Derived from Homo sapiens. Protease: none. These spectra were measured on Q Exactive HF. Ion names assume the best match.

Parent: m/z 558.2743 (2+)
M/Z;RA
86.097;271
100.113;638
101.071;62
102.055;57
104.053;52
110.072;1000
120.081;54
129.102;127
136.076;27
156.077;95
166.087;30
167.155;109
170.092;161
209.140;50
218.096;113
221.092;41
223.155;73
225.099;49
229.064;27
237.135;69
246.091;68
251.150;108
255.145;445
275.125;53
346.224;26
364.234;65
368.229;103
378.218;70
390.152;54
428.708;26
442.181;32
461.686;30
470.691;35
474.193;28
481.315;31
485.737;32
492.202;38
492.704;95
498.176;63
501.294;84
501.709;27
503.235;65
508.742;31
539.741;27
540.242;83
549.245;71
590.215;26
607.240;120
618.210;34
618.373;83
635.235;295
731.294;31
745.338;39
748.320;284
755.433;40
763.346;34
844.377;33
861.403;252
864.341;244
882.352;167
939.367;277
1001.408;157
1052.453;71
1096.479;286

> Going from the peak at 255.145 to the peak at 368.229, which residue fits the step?
That is a gap of 113.084, so it matches leucine or isoleucine (L/I) (residue mass 113.084).

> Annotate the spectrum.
{"imm L/I": 86.097, "imm M": 104.053, "imm H": 110.072, "a(2)": 218.096, "internal HI-CO": 223.155, "b(2)-NH3": 229.064, "y(2)-H2O": 237.135, "b(2)": 246.091, "internal HI": 251.150, "y(2)": 255.145, "internal HH": 275.125, "internal HIL": 364.234, "y(3)": 368.229, "y(6)++": 378.218, "internal DHH": 390.152, "y(4)": 481.315, "b(4)": 498.176, "internal HHIL": 501.294, "internal DHHI": 503.235, "a(5)": 607.240, "b(5)-NH3": 618.210, "y(5)": 618.373, "b(5)": 635.235, "b(6)-NH3": 731.294, "b(6)": 748.320, "y(6)": 755.433, "b(7)-NH3": 844.377, "b(7)": 861.403}

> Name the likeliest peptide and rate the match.
NMDHHILHV
Match confidence: very high, 99%
Also possible: none

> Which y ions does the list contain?
y2, y3, y4, y5 and y6.

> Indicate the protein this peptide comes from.
Prostaglandin G/H synthase 1 (PTGS1, P23219), residues 438 to 446.

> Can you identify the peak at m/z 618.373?
The signal at m/z 618.373 corresponds to y(5), namely the last 5 residues (HILHV), charge 1+.

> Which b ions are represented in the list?
b2, b4, b5, b6 and b7.